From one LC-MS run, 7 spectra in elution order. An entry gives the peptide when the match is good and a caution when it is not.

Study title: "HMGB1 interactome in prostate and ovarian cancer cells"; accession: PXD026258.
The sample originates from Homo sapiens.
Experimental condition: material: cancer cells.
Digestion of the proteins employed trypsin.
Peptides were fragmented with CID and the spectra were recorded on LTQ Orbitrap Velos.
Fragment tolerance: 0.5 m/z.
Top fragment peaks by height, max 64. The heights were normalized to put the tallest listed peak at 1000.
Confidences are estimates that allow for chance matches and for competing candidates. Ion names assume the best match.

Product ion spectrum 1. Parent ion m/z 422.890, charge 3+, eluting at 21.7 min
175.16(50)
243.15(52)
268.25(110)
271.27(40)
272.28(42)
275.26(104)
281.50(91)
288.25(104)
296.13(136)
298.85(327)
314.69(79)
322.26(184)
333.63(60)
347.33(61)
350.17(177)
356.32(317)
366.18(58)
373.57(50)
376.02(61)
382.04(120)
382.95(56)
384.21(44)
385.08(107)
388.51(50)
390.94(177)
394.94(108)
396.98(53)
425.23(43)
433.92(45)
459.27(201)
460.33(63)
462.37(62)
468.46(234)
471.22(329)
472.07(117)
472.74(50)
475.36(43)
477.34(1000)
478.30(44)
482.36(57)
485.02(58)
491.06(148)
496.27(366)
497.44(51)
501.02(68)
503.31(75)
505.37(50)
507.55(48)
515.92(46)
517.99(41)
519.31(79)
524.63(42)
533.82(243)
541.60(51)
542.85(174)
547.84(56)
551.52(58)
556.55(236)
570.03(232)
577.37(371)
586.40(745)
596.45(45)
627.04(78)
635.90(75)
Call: unidentified

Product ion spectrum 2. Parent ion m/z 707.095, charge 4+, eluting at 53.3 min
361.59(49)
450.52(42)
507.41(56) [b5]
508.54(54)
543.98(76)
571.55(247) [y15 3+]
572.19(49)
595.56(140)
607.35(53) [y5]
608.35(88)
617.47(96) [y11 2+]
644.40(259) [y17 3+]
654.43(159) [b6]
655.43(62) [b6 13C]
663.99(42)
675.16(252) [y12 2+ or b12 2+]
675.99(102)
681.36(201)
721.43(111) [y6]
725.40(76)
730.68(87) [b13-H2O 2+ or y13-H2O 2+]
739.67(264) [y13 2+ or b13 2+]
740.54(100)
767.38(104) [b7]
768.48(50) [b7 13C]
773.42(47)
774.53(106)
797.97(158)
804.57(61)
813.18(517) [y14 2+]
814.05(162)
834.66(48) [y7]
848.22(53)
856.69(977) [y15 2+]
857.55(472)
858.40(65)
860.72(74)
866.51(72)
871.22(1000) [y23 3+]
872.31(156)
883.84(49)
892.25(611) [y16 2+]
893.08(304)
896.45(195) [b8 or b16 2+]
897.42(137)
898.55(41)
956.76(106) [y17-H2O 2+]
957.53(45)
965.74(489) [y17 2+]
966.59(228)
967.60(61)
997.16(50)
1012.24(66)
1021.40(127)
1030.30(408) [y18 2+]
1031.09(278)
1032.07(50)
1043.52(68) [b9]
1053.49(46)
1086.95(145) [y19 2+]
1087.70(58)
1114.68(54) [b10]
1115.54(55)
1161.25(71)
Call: SKGYAFIEFASFEDAKEALNSCNKR
Assignment confidence: 90%
Close rivals: none close
Source protein: Nucleolin (NCL, P19338); Organism: Homo sapiens

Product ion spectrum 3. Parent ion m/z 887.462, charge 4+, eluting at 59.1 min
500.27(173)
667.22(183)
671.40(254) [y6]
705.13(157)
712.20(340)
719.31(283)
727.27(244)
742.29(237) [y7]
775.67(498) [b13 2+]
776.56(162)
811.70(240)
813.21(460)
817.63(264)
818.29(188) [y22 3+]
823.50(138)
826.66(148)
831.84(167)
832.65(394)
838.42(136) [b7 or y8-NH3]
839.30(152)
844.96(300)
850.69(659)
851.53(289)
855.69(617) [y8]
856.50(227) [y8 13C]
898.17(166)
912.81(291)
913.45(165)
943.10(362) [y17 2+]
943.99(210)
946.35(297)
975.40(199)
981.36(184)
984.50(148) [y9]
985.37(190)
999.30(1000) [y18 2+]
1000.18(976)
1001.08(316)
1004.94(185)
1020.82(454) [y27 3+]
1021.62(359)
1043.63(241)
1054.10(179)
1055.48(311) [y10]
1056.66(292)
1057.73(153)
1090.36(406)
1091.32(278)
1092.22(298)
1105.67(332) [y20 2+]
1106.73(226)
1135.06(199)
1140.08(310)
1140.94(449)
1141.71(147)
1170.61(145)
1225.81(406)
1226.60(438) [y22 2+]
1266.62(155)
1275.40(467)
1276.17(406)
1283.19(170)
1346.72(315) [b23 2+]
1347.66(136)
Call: KFLVHNVKELEVLLMCNKSYCAEIAHNVSSK
Assignment confidence: 90%
Close rivals: none close
Source protein: Large ribosomal subunit protein eL32 (RPL32, P62910); Organism: Homo sapiens

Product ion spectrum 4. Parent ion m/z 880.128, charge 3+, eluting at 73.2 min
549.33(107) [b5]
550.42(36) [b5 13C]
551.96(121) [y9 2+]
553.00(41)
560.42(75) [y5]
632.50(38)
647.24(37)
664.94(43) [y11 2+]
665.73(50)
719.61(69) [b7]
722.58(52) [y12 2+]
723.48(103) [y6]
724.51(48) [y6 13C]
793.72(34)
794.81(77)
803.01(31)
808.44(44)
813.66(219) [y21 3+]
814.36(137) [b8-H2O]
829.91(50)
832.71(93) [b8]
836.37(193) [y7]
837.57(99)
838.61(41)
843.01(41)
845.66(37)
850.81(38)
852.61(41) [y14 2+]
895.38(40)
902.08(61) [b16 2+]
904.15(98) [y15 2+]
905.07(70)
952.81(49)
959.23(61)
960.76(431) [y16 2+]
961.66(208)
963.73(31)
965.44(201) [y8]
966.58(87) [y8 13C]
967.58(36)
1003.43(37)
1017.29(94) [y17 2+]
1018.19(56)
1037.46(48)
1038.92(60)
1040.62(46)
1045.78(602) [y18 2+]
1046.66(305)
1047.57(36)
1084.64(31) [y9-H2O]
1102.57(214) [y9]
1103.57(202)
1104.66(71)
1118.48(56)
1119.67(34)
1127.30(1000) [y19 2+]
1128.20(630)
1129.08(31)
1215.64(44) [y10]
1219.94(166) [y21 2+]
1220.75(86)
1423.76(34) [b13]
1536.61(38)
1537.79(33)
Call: SLGKYGIICMEDLIHEIYTVGKR
Assignment confidence: 90%
Close rivals: none close
Source protein: Large ribosomal subunit protein uL30 (RPL7, P18124); Organism: Homo sapiens

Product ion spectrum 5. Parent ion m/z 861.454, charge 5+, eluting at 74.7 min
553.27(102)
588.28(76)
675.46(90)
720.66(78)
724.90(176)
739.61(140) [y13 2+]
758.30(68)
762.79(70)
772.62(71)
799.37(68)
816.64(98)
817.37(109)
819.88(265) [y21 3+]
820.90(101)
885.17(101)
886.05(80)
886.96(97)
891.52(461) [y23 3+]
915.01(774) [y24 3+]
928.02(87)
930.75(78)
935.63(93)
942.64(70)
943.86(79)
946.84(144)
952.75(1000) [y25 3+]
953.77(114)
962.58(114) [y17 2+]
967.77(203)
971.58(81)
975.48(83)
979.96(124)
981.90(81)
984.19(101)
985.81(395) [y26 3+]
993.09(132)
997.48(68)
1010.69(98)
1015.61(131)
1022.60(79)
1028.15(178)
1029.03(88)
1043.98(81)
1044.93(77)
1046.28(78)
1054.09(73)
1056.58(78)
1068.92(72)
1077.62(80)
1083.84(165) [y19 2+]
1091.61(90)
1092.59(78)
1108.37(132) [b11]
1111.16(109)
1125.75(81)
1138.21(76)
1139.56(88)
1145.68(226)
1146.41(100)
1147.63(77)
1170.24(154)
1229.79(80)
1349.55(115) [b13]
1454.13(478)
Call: TGDYPSLSATDIQVLALTYQLEAEFVGVSHLKQEPQKVK
Assignment confidence: 90%
Close rivals: none close
Modifications: none; Bond coverage: 9 of 38; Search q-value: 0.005; Source protein: RNA-binding protein NOB1 (NOB1, Q9ULX3); Organism: Homo sapiens; Order taken from the database: T1-D11, I12-Q13, L17-T18, Y19-Q20, L21-E22, A23-V26, G27-K39

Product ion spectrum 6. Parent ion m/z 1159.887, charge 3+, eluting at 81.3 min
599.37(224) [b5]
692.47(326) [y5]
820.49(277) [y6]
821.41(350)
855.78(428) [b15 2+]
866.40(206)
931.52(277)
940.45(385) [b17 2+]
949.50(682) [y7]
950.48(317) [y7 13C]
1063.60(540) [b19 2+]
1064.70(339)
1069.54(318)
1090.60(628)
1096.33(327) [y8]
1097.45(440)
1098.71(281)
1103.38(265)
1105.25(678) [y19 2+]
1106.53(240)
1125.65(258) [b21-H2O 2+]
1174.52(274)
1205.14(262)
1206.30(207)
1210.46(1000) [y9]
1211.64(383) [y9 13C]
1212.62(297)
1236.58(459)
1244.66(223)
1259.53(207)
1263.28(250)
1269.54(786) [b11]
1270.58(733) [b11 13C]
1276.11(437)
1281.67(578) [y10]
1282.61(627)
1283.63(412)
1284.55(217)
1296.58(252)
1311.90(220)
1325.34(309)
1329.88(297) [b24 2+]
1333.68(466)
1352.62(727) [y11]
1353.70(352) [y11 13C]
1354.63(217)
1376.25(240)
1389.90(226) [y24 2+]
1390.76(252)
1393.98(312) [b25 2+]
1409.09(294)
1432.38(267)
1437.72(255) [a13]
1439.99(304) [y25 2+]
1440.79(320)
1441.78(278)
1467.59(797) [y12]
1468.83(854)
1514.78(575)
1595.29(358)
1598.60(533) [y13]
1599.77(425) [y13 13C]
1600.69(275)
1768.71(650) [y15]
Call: [-17.0265]-QVLKFTLDCTHPVEDGIMDAANFEQFLQER
Assignment confidence: 90%
Close rivals: none close
Source protein: Large ribosomal subunit protein eL22 (RPL22, P35268); Organism: Homo sapiens

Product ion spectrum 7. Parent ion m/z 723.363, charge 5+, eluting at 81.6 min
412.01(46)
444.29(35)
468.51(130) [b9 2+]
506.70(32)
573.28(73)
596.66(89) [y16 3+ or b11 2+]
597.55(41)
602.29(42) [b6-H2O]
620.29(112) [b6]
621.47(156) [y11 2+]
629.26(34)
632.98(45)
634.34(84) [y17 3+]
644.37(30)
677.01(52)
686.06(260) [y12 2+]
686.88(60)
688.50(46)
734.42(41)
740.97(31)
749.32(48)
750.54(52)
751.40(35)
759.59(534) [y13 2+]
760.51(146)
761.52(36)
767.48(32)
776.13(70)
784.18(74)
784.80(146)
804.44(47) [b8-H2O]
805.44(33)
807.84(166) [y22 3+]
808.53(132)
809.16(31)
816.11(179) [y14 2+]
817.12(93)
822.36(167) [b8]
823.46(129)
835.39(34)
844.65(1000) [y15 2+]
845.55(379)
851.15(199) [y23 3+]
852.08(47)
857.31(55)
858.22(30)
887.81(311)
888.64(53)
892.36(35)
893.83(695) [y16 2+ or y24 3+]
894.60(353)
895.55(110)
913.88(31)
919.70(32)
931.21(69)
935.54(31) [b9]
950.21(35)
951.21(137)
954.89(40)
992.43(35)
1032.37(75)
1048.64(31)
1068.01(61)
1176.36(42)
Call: FQSSAVMALQEASEAYLVGLFEDTNLCAIHAKR
Assignment confidence: 90%
Close rivals: none close
Source protein: Histone H3.2 (H3C15, Q71DI3); Organism: Homo sapiens